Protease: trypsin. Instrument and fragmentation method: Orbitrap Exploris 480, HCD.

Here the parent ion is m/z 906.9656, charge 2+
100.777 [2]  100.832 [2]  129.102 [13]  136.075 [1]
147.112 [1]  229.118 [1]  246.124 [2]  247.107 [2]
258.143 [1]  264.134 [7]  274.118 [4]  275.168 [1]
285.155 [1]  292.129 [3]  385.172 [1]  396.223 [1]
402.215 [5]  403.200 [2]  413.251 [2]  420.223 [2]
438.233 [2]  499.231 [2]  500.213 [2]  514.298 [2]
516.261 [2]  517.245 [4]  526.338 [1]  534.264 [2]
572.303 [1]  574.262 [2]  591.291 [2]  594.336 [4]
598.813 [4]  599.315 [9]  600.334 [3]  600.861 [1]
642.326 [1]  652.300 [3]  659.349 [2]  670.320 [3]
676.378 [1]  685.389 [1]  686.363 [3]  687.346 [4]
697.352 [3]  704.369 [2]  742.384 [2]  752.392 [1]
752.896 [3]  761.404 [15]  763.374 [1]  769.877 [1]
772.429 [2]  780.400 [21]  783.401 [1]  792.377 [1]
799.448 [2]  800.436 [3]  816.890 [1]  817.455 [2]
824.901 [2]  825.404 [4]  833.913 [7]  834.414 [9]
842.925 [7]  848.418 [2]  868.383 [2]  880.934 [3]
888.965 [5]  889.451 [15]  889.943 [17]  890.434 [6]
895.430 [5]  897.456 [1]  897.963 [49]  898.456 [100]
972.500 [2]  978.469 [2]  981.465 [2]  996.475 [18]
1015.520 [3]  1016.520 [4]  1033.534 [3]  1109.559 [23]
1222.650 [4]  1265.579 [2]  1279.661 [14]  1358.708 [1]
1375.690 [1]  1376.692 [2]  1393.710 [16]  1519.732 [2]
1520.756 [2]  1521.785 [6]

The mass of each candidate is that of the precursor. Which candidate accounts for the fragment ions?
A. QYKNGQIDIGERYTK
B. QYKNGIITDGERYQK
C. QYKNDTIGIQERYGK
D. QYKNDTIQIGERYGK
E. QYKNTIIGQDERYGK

Option B: QYKNGIITDGERYQK. Match counts for b and y ions: 14 for A, 25 for B, 13 for C, 11 for D and 12 for E.

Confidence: 0.99
Peak annotations: 147.112 [y1]; 275.168 [y2]; 438.233 [y3]; 594.336 [y4]; 780.400 [y6]; 895.430 [y7]; 996.475 [y8]; 1109.559 [y9]; 1222.650 [y10]; 1279.661 [y11]; 1393.710 [y12]; 697.352 [y12^2]; 1521.785 [y13]; 761.404 [y13^2]; 842.925 [y14^2]; 292.129 [b2]; 420.223 [b3]; 534.264 [b4]; 591.291 [b5]; 704.369 [b6]; 817.455 [b7]; 1033.534 [b9]; 1375.690 [b12]; 769.877 [b13^2]; 833.913 [b14^2]; 129.102 [y1-H2O]; 258.143 [y2-NH3]; 763.374 [y6-NH3]; 978.469 [y8-H2O]; 1376.692 [y12-NH3]; 752.392 [y13-H2O^2]; 752.896 [y13-NH3^2]; 834.414 [y14-NH3^2]; 274.118 [b2-H2O]; 402.215 [b3-H2O]; 403.200 [b3-NH3]; 516.261 [b4-H2O]; 517.245 [b4-NH3]; 574.262 [b5-NH3]; 686.363 [b6-H2O]; 687.346 [b6-NH3]; 799.448 [b7-H2O]; 800.436 [b7-NH3]; 1015.520 [b9-H2O]; 1016.520 [b9-NH3]; 1520.756 [b13-H2O]; 824.901 [b14-H2O^2]; 825.404 [b14-NH3^2]; 264.134 [a2]; 676.378 [a6]; 897.963 [prec-H2O^2]; 898.456 [prec-NH3^2]; 285.155 [int NGI]; 413.251 [int KNGI]; 136.075 [Y immonium]